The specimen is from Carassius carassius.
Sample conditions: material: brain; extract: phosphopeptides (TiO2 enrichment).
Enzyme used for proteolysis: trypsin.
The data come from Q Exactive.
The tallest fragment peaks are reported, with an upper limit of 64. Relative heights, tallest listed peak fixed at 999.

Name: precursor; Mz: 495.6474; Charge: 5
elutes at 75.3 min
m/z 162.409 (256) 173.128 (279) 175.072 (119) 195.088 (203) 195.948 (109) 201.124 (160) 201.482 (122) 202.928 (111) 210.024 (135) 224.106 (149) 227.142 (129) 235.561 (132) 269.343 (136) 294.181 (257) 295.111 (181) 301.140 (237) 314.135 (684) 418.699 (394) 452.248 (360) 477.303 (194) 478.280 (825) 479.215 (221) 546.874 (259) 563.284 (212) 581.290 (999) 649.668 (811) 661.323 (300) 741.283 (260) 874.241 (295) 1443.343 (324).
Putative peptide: GHHFLSITGDKFHSDTIESAFK [low]
Assignments: 581.290 -> y5, 314.135 -> b3-H2O, 452.248 -> y4, 661.323 -> b6-H2O, 294.181 -> y2, 479.215 -> b4, 563.284 -> y5-H2O, 195.088 -> b2